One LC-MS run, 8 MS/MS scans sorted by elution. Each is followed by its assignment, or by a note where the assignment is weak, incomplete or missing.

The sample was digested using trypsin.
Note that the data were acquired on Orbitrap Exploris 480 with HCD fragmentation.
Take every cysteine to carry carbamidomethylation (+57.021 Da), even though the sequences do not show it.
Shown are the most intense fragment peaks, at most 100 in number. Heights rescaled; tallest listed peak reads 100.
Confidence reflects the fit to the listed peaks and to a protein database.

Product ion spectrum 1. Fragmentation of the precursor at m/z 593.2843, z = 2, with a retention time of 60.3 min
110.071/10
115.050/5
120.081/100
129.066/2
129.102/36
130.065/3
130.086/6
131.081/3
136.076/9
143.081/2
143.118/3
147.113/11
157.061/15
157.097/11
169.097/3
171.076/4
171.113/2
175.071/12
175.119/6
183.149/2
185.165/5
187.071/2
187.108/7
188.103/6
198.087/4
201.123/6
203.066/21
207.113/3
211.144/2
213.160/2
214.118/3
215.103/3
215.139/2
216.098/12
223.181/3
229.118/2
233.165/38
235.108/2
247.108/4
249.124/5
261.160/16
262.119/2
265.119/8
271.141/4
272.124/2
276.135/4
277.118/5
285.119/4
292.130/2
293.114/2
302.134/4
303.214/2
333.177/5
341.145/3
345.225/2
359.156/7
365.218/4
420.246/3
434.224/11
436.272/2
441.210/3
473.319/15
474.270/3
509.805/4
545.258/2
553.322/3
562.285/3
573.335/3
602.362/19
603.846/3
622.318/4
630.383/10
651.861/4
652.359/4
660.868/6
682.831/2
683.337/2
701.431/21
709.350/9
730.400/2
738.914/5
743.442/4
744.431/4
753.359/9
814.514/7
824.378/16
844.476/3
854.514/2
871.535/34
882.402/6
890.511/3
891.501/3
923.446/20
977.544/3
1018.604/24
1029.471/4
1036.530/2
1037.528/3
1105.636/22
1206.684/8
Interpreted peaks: 147.113 = y1 +K | 365.218 = y3 +FA | 622.318 = y5 +EQ | 753.359 = y6 +M | 882.402 = y7 +E | 1029.471 = y8 +F | 157.097 = b2 +GV | 130.086 = y1-NH3 | 201.123 = y2-NH3 | 129.102 = a2 | 120.081 = imm F
Proposed peptide: GVFEMEQFAK
Confidence in the match: 0.85

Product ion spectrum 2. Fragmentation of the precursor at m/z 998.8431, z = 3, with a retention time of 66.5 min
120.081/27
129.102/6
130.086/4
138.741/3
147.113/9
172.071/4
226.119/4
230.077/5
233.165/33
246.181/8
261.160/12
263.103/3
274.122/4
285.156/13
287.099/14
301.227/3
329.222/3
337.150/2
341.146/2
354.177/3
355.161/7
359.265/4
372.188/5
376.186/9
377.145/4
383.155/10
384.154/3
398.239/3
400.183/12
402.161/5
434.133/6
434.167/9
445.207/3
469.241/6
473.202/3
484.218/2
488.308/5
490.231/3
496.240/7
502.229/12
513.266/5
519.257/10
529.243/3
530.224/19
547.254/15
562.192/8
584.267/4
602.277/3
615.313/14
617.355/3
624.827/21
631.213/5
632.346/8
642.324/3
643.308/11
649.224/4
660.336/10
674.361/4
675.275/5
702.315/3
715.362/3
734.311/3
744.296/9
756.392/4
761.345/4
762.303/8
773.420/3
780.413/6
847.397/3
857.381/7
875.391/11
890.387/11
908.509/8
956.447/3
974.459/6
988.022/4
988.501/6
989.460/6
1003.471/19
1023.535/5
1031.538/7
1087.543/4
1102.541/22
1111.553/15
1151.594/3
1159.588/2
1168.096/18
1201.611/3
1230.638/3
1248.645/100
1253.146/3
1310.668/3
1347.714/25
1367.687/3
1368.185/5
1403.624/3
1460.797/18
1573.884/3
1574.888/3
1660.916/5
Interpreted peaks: 147.113 = y1 +K | 246.181 = y2 +V | 488.308 = y4 +E(me)V | 617.355 = y5 +E | 780.413 = y6 +Y | 908.509 = y7 +K | 1023.535 = y8 +D | 1151.594 = y9 +Q | 1248.645 = y10 +P | 624.827 = y10²⁺ | 1347.714 = y11 +V | 674.361 = y11²⁺ | 1460.797 = y12 +I | 1573.884 = y13 +I | 1660.916 = y14 +S | 988.022 = y17²⁺ +GEQ | 1031.538 = y18²⁺ +S | 1111.553 = y19²⁺ +C | 1168.096 = y20²⁺ +I | 1253.146 = y22²⁺ +GI | 1367.687 = y24²⁺ +DN | 261.160 = b2 +IF | 376.186 = b3 +D | 490.231 = b4 +N | 547.254 = b5 +G | 660.336 = b6 +I | 773.420 = b7 +I | 129.102 = y1-H2O | 130.086 = y1-NH3 | 1230.638 = y10-H2O | 1102.541 = y19-H2O²⁺ | 1159.588 = y20-NH3²⁺ | 473.202 = b4-NH3 | 529.243 = b5-H2O | 530.224 = b5-NH3 | 642.324 = b6-H2O | 643.308 = b6-NH3 | 756.392 = b7-NH3 | 1403.624 = b13-H2O | 233.165 = a2 | 519.257 = a5 | 172.071 = internal NG | 226.119 = internal PQ | 230.077 = internal DN | 263.103 = internal FD | 274.122 = internal IC | 285.156 = internal NGI | 287.099 = internal DNG | 341.146 = internal PQD | 372.188 = internal QDK | 377.145 = internal FDN | 398.239 = internal NGII | 400.183 = internal DNGI | 402.161 = internal SGEQ | 434.133 = internal CSGE | 434.167 = internal FDNG | 469.241 = internal PQDK | 761.345 = internal PQDKYE | 120.081 = imm F | 1368.185 = y24²⁺ isotope | 1574.888 = y13 isotope
Proposed peptide: IFDNGIICSGEQSIIVPQDKYEE(me)VVK
Confidence in the match: 0.70

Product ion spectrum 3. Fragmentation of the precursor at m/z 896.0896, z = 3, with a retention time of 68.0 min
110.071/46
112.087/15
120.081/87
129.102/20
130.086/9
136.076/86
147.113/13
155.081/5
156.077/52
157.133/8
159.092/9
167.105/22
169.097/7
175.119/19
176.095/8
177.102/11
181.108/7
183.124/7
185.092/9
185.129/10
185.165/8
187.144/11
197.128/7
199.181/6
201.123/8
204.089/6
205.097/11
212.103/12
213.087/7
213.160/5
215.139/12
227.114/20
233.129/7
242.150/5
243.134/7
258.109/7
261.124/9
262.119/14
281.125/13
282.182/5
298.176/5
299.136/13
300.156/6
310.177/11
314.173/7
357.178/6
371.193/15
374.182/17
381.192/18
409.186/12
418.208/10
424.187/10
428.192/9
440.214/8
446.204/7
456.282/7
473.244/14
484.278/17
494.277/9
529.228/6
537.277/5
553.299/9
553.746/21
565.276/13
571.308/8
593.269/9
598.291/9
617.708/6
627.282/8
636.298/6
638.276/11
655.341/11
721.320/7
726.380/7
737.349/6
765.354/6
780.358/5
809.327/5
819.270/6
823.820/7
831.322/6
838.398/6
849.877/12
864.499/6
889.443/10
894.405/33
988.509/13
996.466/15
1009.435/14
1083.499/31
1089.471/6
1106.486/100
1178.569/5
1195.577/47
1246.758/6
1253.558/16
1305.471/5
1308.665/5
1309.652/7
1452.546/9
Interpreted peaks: 175.119 = y1 +R | 537.277 = y4 +NTF | 780.358 = y6 +NE | 894.405 = y8 +GG | 1009.435 = y9 +N(deam) | 1106.486 = y10 +P | 553.746 = y10²⁺ | 1253.558 = y11 +F | 627.282 = y11²⁺ | 849.877 = y16²⁺ | 185.129 = b2 +AL | 314.173 = b3 +E | 655.341 = b6 +QNV | 726.380 = b7 +A | 889.443 = b8 +Y | 988.509 = b9 +V | 157.133 = a2 | 212.103 = internal PGG | 299.136 = internal PGGS | 371.193 = internal LEQ | 446.204 = internal PGGSF | 593.269 = internal PGGSFF | 112.087 = imm R-NH3 | 120.081 = imm F | 136.076 = imm Y
Proposed peptide: ALEQNVAYVPGGSFFPN(deam)GGNENTFR
Confidence in the match: 0.99

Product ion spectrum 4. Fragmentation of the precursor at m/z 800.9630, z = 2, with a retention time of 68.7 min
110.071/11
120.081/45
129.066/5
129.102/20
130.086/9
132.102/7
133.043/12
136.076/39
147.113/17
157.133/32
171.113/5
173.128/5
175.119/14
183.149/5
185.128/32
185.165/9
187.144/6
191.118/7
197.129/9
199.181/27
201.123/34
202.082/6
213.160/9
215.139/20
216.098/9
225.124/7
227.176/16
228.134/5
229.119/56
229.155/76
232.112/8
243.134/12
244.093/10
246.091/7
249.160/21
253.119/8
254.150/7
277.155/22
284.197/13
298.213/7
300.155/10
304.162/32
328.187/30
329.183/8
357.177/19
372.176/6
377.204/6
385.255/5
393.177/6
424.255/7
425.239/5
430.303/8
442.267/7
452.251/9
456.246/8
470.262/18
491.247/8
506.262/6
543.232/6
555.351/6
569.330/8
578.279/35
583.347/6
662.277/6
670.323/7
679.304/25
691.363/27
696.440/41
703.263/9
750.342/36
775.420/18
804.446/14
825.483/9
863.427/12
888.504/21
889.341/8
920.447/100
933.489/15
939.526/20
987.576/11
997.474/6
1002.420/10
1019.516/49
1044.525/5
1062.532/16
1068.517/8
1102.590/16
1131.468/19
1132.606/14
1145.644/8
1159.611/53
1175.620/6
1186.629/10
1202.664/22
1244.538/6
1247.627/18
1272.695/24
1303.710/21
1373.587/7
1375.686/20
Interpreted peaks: 147.113 = y1 +K | 430.303 = y4 +LGL | 775.420 = y7 +TED | 888.504 = y8 +I | 987.576 = y9 +V | 1145.644 = y11 +GT | 1202.664 = y12 +G | 1303.710 = y13 +T | 185.128 = b2 +AI | 298.213 = b3 +L | 129.102 = y1-H2O | 130.086 = y1-NH3 | 157.133 = a2
Proposed peptide: AILTGGTVITEDLGLK
Confidence in the match: 0.90

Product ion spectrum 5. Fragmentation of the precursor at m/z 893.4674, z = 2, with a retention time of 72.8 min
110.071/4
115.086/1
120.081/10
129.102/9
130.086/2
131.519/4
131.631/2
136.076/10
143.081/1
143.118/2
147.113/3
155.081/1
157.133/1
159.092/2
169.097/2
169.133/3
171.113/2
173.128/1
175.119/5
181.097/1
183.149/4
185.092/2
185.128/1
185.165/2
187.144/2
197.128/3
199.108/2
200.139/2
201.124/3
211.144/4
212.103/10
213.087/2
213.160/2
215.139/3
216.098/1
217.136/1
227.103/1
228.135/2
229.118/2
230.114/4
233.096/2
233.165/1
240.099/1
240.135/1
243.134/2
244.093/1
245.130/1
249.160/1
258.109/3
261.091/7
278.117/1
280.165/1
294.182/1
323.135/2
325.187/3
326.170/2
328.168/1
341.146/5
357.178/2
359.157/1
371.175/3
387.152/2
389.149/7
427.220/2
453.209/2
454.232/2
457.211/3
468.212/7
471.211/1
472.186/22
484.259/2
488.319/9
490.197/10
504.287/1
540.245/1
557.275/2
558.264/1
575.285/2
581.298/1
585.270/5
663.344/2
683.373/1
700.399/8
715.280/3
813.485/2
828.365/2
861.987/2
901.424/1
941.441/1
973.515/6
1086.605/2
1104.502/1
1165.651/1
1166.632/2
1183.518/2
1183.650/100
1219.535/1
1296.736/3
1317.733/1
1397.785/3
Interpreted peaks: 175.119 = y1 +R | 488.319 = y4 +LSL | 700.399 = y6 +PD | 813.485 = y7 +I | 973.515 = y8 +C | 1086.605 = y9 +I | 1183.650 = y10 +P | 1296.736 = y11 +I | 1397.785 = y12 +T | 261.091 = b2 +ME | 389.149 = b3 +Q | 490.197 = b4 +T | 683.373 = y6-NH3 | 1165.651 = y10-H2O | 1166.632 = y10-NH3 | 472.186 = b4-H2O | 585.270 = b5-H2O | 233.096 = a2 | 173.128 = internal LS-CO | 183.149 = internal IP-CO | 185.092 = internal PD-CO | 187.144 = internal TI-CO | 197.128 = internal TI-H2O | 201.124 = internal LS | 211.144 = internal IP | 212.103 = internal QT-H2O | 213.087 = internal PD | 215.139 = internal TI | 229.118 = internal DL | 230.114 = internal QT | 240.099 = internal EQ-H2O | 258.109 = internal EQ | 326.170 = internal IPD | 341.146 = internal EQT-H2O | 359.157 = internal EQT | 371.175 = internal PIC | 484.259 = internal IPIC
Proposed peptide: MEQTIPICIPDLSLR
Confidence in the match: 0.99

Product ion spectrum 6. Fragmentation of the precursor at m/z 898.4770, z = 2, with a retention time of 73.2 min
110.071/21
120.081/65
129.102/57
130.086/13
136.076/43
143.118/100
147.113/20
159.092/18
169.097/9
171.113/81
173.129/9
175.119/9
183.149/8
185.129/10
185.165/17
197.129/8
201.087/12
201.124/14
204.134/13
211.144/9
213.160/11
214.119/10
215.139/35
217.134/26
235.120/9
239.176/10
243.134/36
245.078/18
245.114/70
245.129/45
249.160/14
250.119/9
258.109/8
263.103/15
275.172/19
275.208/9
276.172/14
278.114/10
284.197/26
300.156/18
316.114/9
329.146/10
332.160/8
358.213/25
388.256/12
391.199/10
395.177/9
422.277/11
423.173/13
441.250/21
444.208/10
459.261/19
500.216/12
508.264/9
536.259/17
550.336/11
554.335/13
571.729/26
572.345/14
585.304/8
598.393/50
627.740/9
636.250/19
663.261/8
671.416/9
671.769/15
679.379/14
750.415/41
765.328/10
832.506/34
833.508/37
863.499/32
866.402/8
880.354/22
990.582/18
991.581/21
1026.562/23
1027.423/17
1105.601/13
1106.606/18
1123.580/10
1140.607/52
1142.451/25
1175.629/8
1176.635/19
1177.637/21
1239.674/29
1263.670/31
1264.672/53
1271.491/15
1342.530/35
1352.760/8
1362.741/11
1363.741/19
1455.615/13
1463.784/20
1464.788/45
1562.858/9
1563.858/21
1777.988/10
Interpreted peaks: 147.113 = y1 +K | 204.134 = y2 +G | 1263.670 = y11 | 1463.784 = y13 +IS | 1562.858 = y14 +V | 332.160 = b3 +TMV | 129.102 = y1-H2O | 130.086 = y1-NH3 | 1264.672 = y11 isotope | 1464.788 = y13 isotope | 1563.858 = y14 isotope
Proposed peptide: TMVISDIRLM(ox)EKTGGK picked at isotope +1
Confidence in the match: 0.45

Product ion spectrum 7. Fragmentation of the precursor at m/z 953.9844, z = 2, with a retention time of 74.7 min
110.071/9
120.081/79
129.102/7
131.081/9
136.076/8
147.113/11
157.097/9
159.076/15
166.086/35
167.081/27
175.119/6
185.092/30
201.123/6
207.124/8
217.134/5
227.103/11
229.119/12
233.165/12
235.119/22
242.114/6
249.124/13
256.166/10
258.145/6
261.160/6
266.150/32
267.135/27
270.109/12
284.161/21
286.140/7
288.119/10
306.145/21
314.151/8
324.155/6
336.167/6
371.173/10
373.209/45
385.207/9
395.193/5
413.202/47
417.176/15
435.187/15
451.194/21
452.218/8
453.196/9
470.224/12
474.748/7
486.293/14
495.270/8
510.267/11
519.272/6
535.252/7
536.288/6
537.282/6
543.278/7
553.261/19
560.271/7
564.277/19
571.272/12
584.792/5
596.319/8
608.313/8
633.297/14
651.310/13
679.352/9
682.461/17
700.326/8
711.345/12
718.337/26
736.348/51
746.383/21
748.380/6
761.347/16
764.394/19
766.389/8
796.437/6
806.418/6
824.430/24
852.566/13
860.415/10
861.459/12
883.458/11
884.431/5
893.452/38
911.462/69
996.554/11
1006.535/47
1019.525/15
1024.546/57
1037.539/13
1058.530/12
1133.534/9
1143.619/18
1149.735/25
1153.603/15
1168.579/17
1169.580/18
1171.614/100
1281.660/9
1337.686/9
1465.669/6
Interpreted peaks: 166.086 = y1 +F | 267.135 = y2 +T | 324.155 = y3 +G | 453.196 = y4 +E | 736.348 = y7 +PSV | 261.160 = b2 +FL | 495.270 = b4 +PH | 596.319 = b5 +T | 711.345 = b6 +D | 824.430 = b7 +L | 911.462 = b8 +S | 1024.546 = b9 +L | 1171.614 = b10 +F | 249.124 = y2-H2O | 306.145 = y3-H2O | 435.187 = y4-H2O | 718.337 = y7-H2O | 806.418 = b7-H2O | 893.452 = b8-H2O | 1006.535 = b9-H2O | 1153.603 = b10-H2O | 1337.686 = b12-H2O | 233.165 = a2 | 796.437 = a7 | 996.554 = a9 | 1143.619 = a10 | 131.081 = internal GT-CO | 157.097 = internal PS-CO | 159.076 = internal GT | 167.081 = internal PS-H2O | 185.092 = internal PS | 201.123 = internal LS | 207.124 = internal PH-CO | 229.119 = internal DL | 235.119 = internal PH | 266.150 = internal PSV-H2O | 270.109 = internal EGT-H2O | 284.161 = internal PSV | 286.140 = internal VEG | 288.119 = internal EGT | 336.167 = internal PHT | 413.202 = internal PSVE | 451.194 = internal PHTD | 470.224 = internal PSVEG | 564.277 = internal PHTDL | 571.272 = internal PSVEGT | 651.310 = internal PHTDLS | 110.071 = imm H | 120.081 = imm F
Proposed peptide: FLPHTDLSLFPSVEGTF
Confidence in the match: 0.99

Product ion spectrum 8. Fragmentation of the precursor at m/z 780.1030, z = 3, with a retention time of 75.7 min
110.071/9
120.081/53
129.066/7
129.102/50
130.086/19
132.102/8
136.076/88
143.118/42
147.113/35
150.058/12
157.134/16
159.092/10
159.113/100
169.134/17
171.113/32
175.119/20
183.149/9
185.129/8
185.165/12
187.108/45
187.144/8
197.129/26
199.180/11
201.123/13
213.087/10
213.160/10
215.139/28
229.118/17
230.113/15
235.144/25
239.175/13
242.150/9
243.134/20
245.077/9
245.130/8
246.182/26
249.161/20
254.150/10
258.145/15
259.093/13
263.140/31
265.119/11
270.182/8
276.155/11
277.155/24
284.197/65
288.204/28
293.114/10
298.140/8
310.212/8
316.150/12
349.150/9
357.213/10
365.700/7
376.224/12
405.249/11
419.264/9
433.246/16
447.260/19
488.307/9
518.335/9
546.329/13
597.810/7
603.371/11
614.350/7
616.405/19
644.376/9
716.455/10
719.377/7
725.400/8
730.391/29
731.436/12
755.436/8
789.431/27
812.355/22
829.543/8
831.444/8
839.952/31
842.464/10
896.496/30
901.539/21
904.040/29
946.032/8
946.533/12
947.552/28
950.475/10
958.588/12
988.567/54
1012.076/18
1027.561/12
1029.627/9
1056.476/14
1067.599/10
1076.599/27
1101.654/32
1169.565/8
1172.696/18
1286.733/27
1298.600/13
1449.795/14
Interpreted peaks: 147.113 = y1 +K | 276.155 = y2 +E | 603.371 = y5 +TLI | 716.455 = y6 +L | 829.543 = y7 +L | 958.588 = y8 +E | 1029.627 = y9 +A | 904.040 = y16²⁺ | 947.552 = y17²⁺ +S | 1012.076 = y18²⁺ +E | 1076.599 = y19²⁺ +E | 187.108 = b2 +SV | 316.150 = b3 +E | 129.102 = y1-H2O | 130.086 = y1-NH3 | 258.145 = y2-H2O | 1067.599 = y19-H2O²⁺ | 298.140 = b3-H2O | 159.113 = a2
Proposed peptide: SVEESPVRPSQLAELLTLIEK
Confidence in the match: 0.99